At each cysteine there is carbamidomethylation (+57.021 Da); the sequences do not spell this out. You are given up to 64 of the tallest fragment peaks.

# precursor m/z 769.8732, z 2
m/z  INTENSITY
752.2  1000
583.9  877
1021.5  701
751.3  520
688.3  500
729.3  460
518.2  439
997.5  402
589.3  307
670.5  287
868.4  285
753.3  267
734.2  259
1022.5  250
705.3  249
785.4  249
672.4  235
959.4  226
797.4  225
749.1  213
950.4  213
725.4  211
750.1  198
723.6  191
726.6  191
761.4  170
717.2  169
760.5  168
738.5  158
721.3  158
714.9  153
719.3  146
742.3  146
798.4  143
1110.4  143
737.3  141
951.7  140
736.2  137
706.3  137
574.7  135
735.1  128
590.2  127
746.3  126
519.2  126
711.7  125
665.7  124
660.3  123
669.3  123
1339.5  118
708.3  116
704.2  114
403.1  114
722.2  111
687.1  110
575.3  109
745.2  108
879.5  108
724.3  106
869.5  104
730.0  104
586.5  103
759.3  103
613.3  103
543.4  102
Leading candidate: AQASALEAHAAPNCK - 99%
Calculated mass: 1537.7307 Da | Precursor mass error: +0.7 ppm | Explained intensity: 33% | Stretches of unproven order: A1-Q2, A3-A5, P12-K15
Fragment matches: [(518.2, "y4"), (589.3, "y5"), (660.3, "y6"), (797.4, "y7"), (868.4, "y8"), (997.5, "y9"), (1110.4, "y10"), (1339.5, "y13"), (670.5, "y13 2+"), (879.5, "b9"), (950.4, "b10"), (1021.5, "b11"), (403.1, "y3-H2O"), (724.3, "b8-H2O"), (725.4, "b8-NH3"), (519.2, "y4 M+1"), (590.2, "y5 M+1"), (798.4, "y7 M+1"), (869.5, "y8 M+1"), (1022.5, "b11 M+1")]

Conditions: Protease: trypsin. MS/MS fragmentation: CID. Expect fragment mass errors of up to 0.5 m/z.